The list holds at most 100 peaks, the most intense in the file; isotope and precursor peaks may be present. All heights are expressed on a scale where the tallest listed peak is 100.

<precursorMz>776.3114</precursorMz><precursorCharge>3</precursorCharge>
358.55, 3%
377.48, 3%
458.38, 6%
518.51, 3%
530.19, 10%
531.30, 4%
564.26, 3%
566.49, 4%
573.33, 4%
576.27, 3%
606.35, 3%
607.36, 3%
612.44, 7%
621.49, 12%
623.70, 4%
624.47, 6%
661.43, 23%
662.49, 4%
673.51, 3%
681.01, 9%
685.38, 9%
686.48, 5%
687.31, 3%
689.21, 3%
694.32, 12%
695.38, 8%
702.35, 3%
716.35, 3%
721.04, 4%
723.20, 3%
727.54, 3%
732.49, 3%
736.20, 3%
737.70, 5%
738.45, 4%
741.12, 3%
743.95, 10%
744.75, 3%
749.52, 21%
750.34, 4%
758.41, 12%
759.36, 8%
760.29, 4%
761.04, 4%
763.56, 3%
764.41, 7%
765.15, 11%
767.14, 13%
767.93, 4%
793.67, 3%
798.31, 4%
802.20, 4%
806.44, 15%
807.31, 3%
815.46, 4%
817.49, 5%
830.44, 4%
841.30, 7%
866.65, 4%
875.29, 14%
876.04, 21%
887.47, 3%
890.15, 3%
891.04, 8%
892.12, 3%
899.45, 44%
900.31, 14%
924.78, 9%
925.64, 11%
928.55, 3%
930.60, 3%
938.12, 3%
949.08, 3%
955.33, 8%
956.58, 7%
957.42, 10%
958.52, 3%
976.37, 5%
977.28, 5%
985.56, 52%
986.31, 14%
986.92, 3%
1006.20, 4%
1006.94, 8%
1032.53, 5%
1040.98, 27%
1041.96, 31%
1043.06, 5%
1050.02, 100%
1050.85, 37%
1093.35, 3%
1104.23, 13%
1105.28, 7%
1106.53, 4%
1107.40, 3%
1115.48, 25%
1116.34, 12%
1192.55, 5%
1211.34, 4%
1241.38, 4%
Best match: PMEGDWNGAGAHC[Methylthio]NFSTEAMR
Match probability: 99%
Elemental formula: C95H139N29O32S4
Precursor mass error: +4.3 ppm
From protein: Glutamine synthetase (BEMITA_LOCUS6717, A0A7S5HG41)
Species: Bemisia tabaci
Neutral mass: 2325.912 Da
Peak identities: 694.32 y6, 841.30 y7, 1104.23 y9, 621.49 y10++, 685.38 y12++, 749.52 y14++, 806.44 y15++, 899.45 y16++, 985.56 y18++, 1050.02 y19++, 1115.48 y20++, 530.19 b5, 716.35 b6, 830.44 b7, 887.47 b8, 743.95 b14++, 1040.98 y19-H2O++, 531.30 b5 M+1, 1105.28 y9 M+1

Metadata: Taxon: Bemisia tabaci. Sample conditions: material: whole adult insects; medium: cotton seedlings. Peptides were produced with trypsin as the protease. For these measurements the instrument was LTQ Orbitrap Velos. Low-resolution MS/MS; allow 0.5 m/z on fragment masses.